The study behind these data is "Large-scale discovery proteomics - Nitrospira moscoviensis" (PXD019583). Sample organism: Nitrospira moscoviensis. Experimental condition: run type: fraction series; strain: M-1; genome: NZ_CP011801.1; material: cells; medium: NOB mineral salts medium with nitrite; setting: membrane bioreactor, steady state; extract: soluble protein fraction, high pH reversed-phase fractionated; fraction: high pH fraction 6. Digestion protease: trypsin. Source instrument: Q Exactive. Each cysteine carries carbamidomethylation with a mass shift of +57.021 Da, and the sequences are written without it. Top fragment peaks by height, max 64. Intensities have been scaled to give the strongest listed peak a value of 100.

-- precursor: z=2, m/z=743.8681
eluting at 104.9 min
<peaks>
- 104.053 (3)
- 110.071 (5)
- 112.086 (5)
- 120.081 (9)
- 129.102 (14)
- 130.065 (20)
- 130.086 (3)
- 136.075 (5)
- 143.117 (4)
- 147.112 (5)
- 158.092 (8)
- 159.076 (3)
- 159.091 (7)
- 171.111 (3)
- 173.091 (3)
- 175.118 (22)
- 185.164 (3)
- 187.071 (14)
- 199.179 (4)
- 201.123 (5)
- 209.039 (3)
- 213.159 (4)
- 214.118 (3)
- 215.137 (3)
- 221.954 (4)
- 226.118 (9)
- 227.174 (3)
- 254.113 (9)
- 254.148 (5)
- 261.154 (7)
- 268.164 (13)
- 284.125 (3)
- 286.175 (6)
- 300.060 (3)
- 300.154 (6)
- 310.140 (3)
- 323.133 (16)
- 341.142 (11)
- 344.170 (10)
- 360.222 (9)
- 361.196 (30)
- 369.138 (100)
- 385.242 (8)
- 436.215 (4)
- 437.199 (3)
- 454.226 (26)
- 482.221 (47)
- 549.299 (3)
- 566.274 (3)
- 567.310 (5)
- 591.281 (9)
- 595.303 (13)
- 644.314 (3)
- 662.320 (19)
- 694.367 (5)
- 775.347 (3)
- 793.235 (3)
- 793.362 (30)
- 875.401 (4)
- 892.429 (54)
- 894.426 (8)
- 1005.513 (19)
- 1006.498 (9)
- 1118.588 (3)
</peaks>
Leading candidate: [Gln->pyro-Glu]-QAADLIVMATEWR
Confidence: 99%
Other possibilities: none close
PTMs: cyclisation to pyroglutamate on the N-terminus; Formula: C66H103N17O20S; Error: -4.7 ppm; Bond coverage: 9 of 12; Observed mass: 1485.722 Da
Peak annotations:
<peaks>
- 104.053 (3) (Imm-M)
- 110.071 (5) (n/a)
- 112.086 (5) (Imm-R-NH3)
- 120.081 (9) (n/a)
- 129.102 (14) (n/a)
- 130.065 (20) (n/a)
- 130.086 (3) (n/a)
- 136.075 (5) (n/a)
- 143.117 (4) (n/a)
- 147.112 (5) (n/a)
- 158.092 (8) (y1-NH3)
- 159.076 (3) (int(AD-CO))
- 159.091 (7) (Imm-W)
- 171.111 (3) (n/a)
- 173.091 (3) (int(AT))
- 175.118 (22) (y1)
- 185.164 (3) (int(IV-CO))
- 187.071 (14) (int(AD))
- 199.179 (4) (int(LI-CO))
- 201.123 (5) (n/a)
- 209.039 (3) (n/a)
- 213.159 (4) (int(IV))
- 214.118 (3) (n/a)
- 215.137 (3) (n/a)
- 221.954 (4) (n/a)
- 226.118 (9) (a3)
- 227.174 (3) (int(LI))
- 254.113 (9) (b3)
- 254.148 (5) (n/a)
- 261.154 (7) (n/a)
- 268.164 (13) (n/a)
- 284.125 (3) (n/a)
- 286.175 (6) (n/a)
- 300.060 (3) (n/a)
- 300.154 (6) (int(ADL))
- 310.140 (3) (n/a)
- 323.133 (16) (n/a)
- 341.142 (11) (a4)
- 344.170 (10) (y2-NH3)
- 360.222 (9) (n/a)
- 361.196 (30) (y2)
- 369.138 (100) (b4)
- 385.242 (8) (n/a)
- 436.215 (4) (n/a)
- 437.199 (3) (n/a)
- 454.226 (26) (a5)
- 482.221 (47) (b5)
- 549.299 (3) (n/a)
- 566.274 (3) (n/a)
- 567.310 (5) (a6)
- 591.281 (9) (y4)
- 595.303 (13) (b6)
- 644.314 (3) (y5-H2O)
- 662.320 (19) (y5)
- 694.367 (5) (b7)
- 775.347 (3) (y6-H2O)
- 793.235 (3) (n/a)
- 793.362 (30) (y6)
- 875.401 (4) (y7-NH3)
- 892.429 (54) (y7)
- 894.426 (8) (n/a)
- 1005.513 (19) (y8)
- 1006.498 (9) (n/a)
- 1118.588 (3) (y9)
</peaks>